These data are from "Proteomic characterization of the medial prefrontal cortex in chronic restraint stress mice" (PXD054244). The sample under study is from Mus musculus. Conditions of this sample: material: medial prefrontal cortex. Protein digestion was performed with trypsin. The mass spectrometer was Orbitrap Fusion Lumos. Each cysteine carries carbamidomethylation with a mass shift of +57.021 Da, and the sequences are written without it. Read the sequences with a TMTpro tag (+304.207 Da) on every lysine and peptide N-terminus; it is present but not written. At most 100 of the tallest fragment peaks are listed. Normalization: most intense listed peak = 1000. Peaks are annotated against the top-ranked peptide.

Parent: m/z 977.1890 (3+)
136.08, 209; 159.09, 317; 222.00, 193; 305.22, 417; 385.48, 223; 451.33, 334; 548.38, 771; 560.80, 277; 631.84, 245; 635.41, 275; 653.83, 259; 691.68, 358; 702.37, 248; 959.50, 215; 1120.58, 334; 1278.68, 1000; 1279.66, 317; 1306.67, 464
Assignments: y1+ +K 451.33, y2+ +P 548.38, y3+ +S 635.41, b7+ 1120.58, b7++ 560.80, b8+ +W 1306.67, b8++ 653.83, b9++ +P 702.37, W immonium 159.09, cleaved tag 305.22
Interpretation: RQVDEGMWPPPNNLLNQSPK isolated at M+1
Estimated confidence: 0.90
Alternative assignments: n/a
Elemental formula: C117[13C]14H208N32[15N]4O37S
Theoretical neutral mass: 2927.5573 Da
Observed mass: 2928.545 Da (M+1 peak)